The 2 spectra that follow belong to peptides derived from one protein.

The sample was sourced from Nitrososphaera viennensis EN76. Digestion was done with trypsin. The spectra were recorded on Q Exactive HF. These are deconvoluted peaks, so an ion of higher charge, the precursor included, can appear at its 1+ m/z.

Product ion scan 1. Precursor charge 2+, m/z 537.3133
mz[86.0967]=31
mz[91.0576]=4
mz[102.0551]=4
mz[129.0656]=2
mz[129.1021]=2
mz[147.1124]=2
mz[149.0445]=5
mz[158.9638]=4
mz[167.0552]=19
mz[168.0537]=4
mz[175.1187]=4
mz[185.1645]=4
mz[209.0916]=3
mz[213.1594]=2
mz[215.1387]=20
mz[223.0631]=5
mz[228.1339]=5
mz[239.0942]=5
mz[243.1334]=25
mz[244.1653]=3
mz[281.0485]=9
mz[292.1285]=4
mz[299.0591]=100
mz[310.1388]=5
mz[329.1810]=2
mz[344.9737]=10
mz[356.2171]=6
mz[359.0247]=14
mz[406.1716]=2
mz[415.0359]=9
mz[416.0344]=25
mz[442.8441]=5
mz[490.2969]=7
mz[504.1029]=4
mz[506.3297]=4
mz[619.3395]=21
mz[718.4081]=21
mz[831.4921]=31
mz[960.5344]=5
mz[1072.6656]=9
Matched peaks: y1 +R = 175.1187; y4 +TTL = 490.2969; y5 +E = 619.3395; y6 +V = 718.4081; y7 +L = 831.4921; y8 +E = 960.5344; b2 +LE = 243.1334; b3 +L = 356.2171; a2 = 215.1387; imm L/I = 86.0967; imm E = 102.0551
Plausible peptides: {"LELVETTLR": "confident"}

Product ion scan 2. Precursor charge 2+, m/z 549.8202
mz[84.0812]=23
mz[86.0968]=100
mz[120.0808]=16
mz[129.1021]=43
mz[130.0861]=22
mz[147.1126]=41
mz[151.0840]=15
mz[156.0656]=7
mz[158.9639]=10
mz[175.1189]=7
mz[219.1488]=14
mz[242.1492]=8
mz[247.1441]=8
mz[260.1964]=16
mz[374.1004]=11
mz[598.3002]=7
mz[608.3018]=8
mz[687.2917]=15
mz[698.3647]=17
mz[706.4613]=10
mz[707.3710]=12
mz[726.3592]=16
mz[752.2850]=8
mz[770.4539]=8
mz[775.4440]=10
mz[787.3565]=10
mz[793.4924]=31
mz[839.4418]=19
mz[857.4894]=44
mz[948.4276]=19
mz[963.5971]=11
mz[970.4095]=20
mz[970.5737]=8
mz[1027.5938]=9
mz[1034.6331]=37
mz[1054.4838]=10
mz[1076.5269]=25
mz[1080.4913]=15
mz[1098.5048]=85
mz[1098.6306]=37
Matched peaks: y1 +K = 147.1126; y2 +L = 260.1964; y6 = 770.4539; y7 +S = 857.4894; y8 +I = 970.5737; y9 +G = 1027.5938; b3 +AGI = 242.1492; b7 = 726.3592; b8 +L = 839.4418; y1-H2O = 129.1021; y1-NH3 = 130.0861; y6-CH4SO = 706.4613; y7-CH4SO = 793.4924; y9-CH4SO = 963.5971; b8-CH4SO = 775.4440; a7 = 698.3647; p = 1098.6306; imm K-NH3 = 84.0812; imm L/I = 86.0968
Plausible peptides: {"AGISHM(ox)ILLK": "confident"}

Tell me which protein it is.
Uncharacterized protein (NVIE_017570, A0A060HLC3).

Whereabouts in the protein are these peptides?
AGISHMILLK (116-125), LELVETTLR (274-282).

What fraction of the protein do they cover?
Residues covered: 19; residues in the protein: 554; coverage: 3%.